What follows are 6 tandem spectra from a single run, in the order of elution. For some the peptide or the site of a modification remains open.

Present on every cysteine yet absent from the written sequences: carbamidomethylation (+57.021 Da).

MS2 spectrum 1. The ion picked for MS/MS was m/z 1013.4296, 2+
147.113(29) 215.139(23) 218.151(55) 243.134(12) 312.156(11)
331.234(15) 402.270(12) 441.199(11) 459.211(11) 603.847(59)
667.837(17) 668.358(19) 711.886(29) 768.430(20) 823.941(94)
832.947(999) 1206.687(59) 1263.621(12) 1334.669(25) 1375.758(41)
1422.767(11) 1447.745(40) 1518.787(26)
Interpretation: unassigned

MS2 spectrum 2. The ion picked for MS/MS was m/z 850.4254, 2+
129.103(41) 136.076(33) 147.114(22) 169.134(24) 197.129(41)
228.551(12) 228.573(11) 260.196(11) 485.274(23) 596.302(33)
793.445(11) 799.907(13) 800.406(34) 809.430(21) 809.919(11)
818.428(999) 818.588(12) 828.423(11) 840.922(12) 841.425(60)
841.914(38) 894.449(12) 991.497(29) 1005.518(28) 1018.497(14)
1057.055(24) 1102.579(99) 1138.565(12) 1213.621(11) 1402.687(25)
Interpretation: no peptide assigned

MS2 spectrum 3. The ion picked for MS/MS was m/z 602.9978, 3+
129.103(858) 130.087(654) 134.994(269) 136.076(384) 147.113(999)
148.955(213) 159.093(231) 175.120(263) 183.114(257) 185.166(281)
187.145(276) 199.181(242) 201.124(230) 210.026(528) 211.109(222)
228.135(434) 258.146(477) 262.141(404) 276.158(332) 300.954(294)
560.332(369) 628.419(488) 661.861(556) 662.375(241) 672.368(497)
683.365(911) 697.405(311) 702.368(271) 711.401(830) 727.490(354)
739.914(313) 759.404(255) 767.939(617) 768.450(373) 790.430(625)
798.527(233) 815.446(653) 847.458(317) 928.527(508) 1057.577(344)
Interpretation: LNTIMDYNRVLVLDK [high, 99%]
Modifications: none; Elemental formula: C80H135N21O24S; Calculated monoisotopic mass: 1805.9710 Da; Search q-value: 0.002
Peaks accounted for:
| m/z | ion |
|---|---|
| 129.103 | y1-H2O |
| 130.087 | y1-NH3 |
| 136.076 | imm Y |
| 147.113 | y1 |
| 211.109 | b2-NH3 |
| 228.135 | b2 |
| 262.141 | y2 |
| 560.332 | y9^2 |
| 683.365 | y11^2 |
| 739.914 | y12^2 |
| 790.430 | y13^2 |
| 847.458 | y14^2 |

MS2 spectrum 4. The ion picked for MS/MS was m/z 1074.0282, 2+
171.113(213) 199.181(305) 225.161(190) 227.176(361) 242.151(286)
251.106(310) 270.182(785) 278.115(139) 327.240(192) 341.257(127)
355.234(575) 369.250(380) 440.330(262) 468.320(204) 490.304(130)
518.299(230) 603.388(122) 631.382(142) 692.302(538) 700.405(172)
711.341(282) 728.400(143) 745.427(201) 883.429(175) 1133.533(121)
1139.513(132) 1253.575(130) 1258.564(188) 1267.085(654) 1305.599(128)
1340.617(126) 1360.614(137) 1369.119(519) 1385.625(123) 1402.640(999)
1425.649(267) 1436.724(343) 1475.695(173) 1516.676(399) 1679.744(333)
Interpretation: unidentified

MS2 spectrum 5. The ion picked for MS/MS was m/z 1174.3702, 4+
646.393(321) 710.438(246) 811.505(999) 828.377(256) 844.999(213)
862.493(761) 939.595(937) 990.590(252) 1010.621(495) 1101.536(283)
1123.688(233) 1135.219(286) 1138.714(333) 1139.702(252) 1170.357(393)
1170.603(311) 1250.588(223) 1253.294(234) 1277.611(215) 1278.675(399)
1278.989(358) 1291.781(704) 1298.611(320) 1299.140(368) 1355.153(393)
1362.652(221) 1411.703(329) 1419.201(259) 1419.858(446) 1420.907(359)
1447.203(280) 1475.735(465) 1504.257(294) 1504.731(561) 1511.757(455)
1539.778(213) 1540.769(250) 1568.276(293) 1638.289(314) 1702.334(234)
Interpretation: no confident match

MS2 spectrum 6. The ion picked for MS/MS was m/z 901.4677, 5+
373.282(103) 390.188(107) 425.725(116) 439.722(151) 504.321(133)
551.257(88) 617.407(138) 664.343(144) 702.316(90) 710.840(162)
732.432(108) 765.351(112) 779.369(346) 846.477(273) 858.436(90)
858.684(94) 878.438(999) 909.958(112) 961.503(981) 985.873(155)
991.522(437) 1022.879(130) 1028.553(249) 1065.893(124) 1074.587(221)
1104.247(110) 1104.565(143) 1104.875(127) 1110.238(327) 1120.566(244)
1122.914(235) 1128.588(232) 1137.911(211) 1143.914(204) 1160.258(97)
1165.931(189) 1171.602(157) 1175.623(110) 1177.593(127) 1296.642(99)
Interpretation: none found

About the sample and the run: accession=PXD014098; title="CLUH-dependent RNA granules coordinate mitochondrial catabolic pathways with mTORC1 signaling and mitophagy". Taxonomy: Mus musculus. The study asks how the mRNA-binding protein CLUH organises mitochondrial metabolism in liver cells in response to nutrients. Label-free proteomics compared primary hepatocytes from liver-specific Cluh knockout mice and wild-type littermates, under basal glucose-rich medium and after 2 h of HBSS starvation. Conditions of this sample: material: primary hepatocytes; genotype: liver-specific Cluh knockout. The digestion used trypsin. Instrument used: Q Exactive. Fragmentation used: HCD.